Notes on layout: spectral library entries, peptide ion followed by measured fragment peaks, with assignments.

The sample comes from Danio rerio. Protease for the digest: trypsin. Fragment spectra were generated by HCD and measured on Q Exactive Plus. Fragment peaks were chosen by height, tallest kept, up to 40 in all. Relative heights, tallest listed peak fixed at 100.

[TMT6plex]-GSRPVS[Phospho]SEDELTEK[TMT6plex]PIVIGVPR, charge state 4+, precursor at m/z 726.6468
- 175.118(3) (y1)
- 230.169(5) (whole tag)
- 255.144(4) (y2-NH3)
- 265.665(3) (b3^2+)
- 272.170(2) (y2)
- 284.685(6)
- 349.727(2)
- 358.227(4)
- 363.724(2) (b5^2+)
- 376.274(3)
- 398.235(10) (b6-H3PO4^2+)
- 441.746(4)
- 471.310(14)
- 490.731(4)
- 504.332(4)
- 563.786(6) (b9-H3PO4^2+)
- 604.405(4) (y9^2+)
- 628.305(2) (b10-H3PO4^2+)
- 652.682(6)
- 678.399(11)
- 685.341(2) (b14^3+)
- 693.359(8)
- 693.694(12)
- 697.646(10)
- 697.896(9)
- 701.899(9)
- 702.148(100) (parent-H3PO4^4+)
- 702.399(91) (parent-H3PO4^4+ iso1)
- 706.651(11)
- 706.901(10)
- 719.449(3) (y11^2+)
- 722.391(2) (parent-NH3^4+)
- 722.642(2) (parent-NH3^4+ iso1)
- 775.990(2) (y12^2+)
- 812.452(3)
- 840.512(5) (y13^2+)
- 850.546(8) (y8)
- 883.487(6)
- 1006.060(4) (y16^2+)
- 1063.592(2)
How sure: highly likely, 95%

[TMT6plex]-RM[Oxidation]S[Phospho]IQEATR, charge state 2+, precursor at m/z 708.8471
- 112.087(2) (Imm-R-NH3)
- 175.118(7) (y1)
- 230.169(2) (whole tag)
- 344.248(2)
- 347.202(5) (y3)
- 358.275(1) (a1)
- 386.270(3) (b1)
- 597.840(2)
- 602.327(2) (b3-H3PO4)
- 606.848(5)
- 613.861(2)
- 618.850(6)
- 619.345(13)
- 627.356(6)
- 627.857(100)
- 629.840(1)
- 636.862(13)
- 638.846(6)
- 642.832(1)
- 645.859(1)
- 650.320(1)
- 650.852(7)
- 651.345(9)
- 659.321(2)
- 659.353(4)
- 659.857(71) (parent-H3PO4^2+)
- 667.839(1)
- 668.329(3)
- 668.862(15)
- 676.846(23) (parent-CH4SO^2+)
- 699.839(4) (parent-H2O^2+)
- 700.330(3) (parent-NH3^2+)
- 717.386(4) (y6)
- 786.404(1) (y7-H3PO4)
- 812.388(3)
- 869.442(2)
- 1126.579(2)
- 1127.582(3)
- 1190.578(3)
- 1191.586(4)
How sure: almost certain, 99%

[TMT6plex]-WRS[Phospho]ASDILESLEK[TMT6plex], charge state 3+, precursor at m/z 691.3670
- 120.080(46)
- 230.168(54) (whole tag)
- 321.186(13) (b3-H3PO4^2+)
- 356.704(12) (b4-H3PO4^2+)
- 370.174(13) (b3^2+)
- 376.272(97) (y1)
- 440.202(10) (b5-H2O^2+)
- 457.733(65) (b6-H3PO4^2+)
- 466.739(33)
- 489.355(14)
- 497.715(14) (b6-H2O^2+)
- 505.314(65) (y2)
- 506.721(100) (b6^2+)
- 514.275(16) (b7-H3PO4^2+)
- 528.329(15)
- 546.376(31)
- 549.264(21)
- 563.263(35) (b7^2+)
- 570.816(19) (b8-H3PO4^2+)
- 618.397(24) (y3)
- 619.804(24) (b8^2+)
- 635.336(18) (b9-H3PO4^2+)
- 635.838(18) (b9-H3PO4^2+ iso1)
- 641.412(33)
- 652.697(14)
- 658.700(80) (parent-H3PO4^3+)
- 664.704(32)
- 678.853(11) (b10-H3PO4^2+)
- 680.399(14)
- 684.326(20) (b9^2+)
- 685.359(12) (parent-H2O^3+)
- 693.443(13)
- 705.427(70) (y4)
- 718.835(15) (b10-H2O^2+)
- 754.495(26)
- 816.459(12) (y5-H2O)
- 834.469(49) (y5)
- 909.989(13)
- 947.552(21) (y6)
- 1060.634(20) (y7)
How sure: almost certain, 99%

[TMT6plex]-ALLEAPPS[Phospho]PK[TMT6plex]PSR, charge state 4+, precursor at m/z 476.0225
- 102.055(30) (Imm-E)
- 136.075(15)
- 169.096(8) (int. AP)
- 195.112(7) (int. PP)
- 211.144(8)
- 230.169(17) (whole tag)
- 239.094(8)
- 295.103(8)
- 299.061(10)
- 301.206(36) (b1)
- 322.159(8)
- 359.202(9) (y3)
- 359.859(12) (y7^3+)
- 362.109(10) (int. PPS[Phospho])
- 376.274(18)
- 392.209(32) (y8^3+)
- 407.259(57) (y5^2+)
- 414.290(100) (b2)
- 441.268(8)
- 441.770(44) (y6-H3PO4^2+)
- 455.767(78)
- 473.326(13)
- 490.297(76) (y7-H3PO4^2+)
- 490.761(10) (y6^2+)
- 499.302(10)
- 517.813(10)
- 523.818(8)
- 527.374(77) (b3)
- 538.823(57) (y8-H3PO4^2+)
- 547.829(11)
- 574.293(12)
- 574.340(24) (y9-H3PO4^2+)
- 587.811(35) (y8^2+)
- 628.419(14) (a4)
- 629.857(8)
- 638.859(8) (y10-H3PO4^2+)
- 656.416(99) (b4)
- 727.451(30) (b5)
- 910.523(9)
- 979.580(8) (y7-H3PO4)
How sure: almost certain, 99%

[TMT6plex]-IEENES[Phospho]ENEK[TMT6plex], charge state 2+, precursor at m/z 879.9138
- 175.119(2)
- 176.159(2)
- 230.170(18) (whole tag)
- 315.258(4) (a1)
- 343.253(5) (b1)
- 376.274(7) (y1)
- 472.295(4) (b2)
- 505.316(2) (y2)
- 601.338(4) (b3)
- 619.359(3) (y3)
- 715.377(2) (b4)
- 724.429(2)
- 748.401(3) (y4)
- 765.361(2)
- 808.419(2)
- 816.427(2) (a5)
- 817.423(3) (y5-H3PO4)
- 821.916(9)
- 822.413(13)
- 830.422(12)
- 830.922(100) (parent-H3PO4^2+)
- 839.425(3)
- 839.927(20)
- 844.422(3) (b5)
- 846.728(2)
- 847.059(2)
- 848.099(3)
- 870.904(2) (parent-H2O^2+)
- 871.404(3) (parent-NH3^2+)
- 913.445(2) (b6-H3PO4)
- 946.466(2) (y6-H3PO4)
- 1042.487(2) (b7-H3PO4)
- 1060.507(2) (y7-H3PO4)
- 1189.551(2) (y8-H3PO4)
- 1285.571(2) (b9-H3PO4)
- 1303.584(2)
- 1318.592(4) (y9-H3PO4)
- 1485.689(2)
- 1502.715(4)
- 1503.711(8)
How sure: almost certain, 99%

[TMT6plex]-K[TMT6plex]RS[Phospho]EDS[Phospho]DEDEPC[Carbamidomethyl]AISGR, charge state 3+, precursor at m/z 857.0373
- 175.118(4) (y1)
- 230.169(5) (whole tag)
- 319.171(3) (y3)
- 372.267(3) (b2^2+)
- 406.778(3) (b3-H3PO4^2+)
- 488.818(3)
- 500.793(5)
- 528.811(8) (b5-H3PO4^2+)
- 537.818(5)
- 577.800(6) (b5^2+)
- 620.835(5)
- 629.839(6)
- 669.824(3) (b7-H3PO4^2+)
- 701.393(4)
- 742.870(6)
- 751.873(5)
- 760.372(9) (y7)
- 785.714(14)
- 791.384(11)
- 791.718(100)
- 791.859(5) (b9-H3PO4^2+)
- 797.721(25)
- 800.955(3)
- 807.394(5)
- 807.909(8)
- 809.437(2)
- 818.198(4)
- 818.389(4)
- 818.707(6)
- 824.041(5)
- 824.374(49) (parent-H3PO4^3+)
- 825.774(11)
- 830.375(4)
- 831.769(3)
- 871.404(4) (y8-H2O)
- 889.416(9) (y8)
- 1115.473(3) (y10-H2O)
- 1123.011(4)
- 1133.482(5) (y10)
- 1317.535(3) (y12-H3PO4)
How sure: almost certain, 99%